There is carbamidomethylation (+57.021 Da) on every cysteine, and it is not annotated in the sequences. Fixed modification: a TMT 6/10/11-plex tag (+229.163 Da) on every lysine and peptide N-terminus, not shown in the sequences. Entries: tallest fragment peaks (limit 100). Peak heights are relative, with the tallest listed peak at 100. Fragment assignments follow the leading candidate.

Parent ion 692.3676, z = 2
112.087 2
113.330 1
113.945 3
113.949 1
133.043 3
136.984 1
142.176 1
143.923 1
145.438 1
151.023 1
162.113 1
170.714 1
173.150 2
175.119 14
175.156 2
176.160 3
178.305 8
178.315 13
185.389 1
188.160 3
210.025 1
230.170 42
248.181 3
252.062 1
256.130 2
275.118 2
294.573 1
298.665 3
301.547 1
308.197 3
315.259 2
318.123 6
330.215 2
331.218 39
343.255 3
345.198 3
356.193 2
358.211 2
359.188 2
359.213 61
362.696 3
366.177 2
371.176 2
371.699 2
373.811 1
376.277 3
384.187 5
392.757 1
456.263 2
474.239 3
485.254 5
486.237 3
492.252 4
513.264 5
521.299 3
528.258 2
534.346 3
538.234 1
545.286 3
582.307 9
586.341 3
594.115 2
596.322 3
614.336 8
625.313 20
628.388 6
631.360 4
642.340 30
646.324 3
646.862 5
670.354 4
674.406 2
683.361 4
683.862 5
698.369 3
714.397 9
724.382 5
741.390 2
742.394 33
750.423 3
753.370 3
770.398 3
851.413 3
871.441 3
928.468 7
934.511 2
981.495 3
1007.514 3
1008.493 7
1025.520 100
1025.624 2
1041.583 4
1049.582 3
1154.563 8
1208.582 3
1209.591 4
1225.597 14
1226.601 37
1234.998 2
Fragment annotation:
m/z 175.119: y1 +R
m/z 545.286: y4 +PLC
m/z 642.340: y5 +P
m/z 770.398: y6 +Q
m/z 871.441: y7 +T
m/z 928.468: y8 +G
m/z 1025.520: y9 +P
m/z 513.264: y9 2+
m/z 359.213: b1 +E
m/z 456.263: b2 +P
m/z 614.336: b4 +GT
m/z 742.394: b5 +Q
m/z 1049.582: b8 +PPL
m/z 318.123: y2-NH3
m/z 528.258: y4-NH3
m/z 625.313: y5-NH3
m/z 753.370: y6-NH3
m/z 1007.514: y9-H2O
m/z 1008.493: y9-NH3
m/z 596.322: b4-H2O
m/z 724.382: b5-H2O
m/z 331.218: a1
m/z 586.341: a4
m/z 714.397: a5
m/z 683.361: parent-H2O 2+
m/z 256.130: int PGT
m/z 308.197: int PPL
m/z 371.176: int PLC
m/z 384.187: int PGTQ
m/z 112.087: immonium R-NH3
m/z 133.043: immonium C(cam)
m/z 230.170: cleaved tag
m/z 683.862: parent-H2O 2+ isotope
Top candidate: EPGTQPPLCR
P(correct): 0.99
Mods: only the fixed ones | Precursor mass error: +2.0 ppm | Cleavages seen: 8 of 9 | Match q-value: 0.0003 | Observed mass: 1382.721 Da

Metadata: Sampled organism(s): Arabidopsis thaliana. Digestion was done with trypsin. Acquisition: HCD on Orbitrap Fusion Lumos.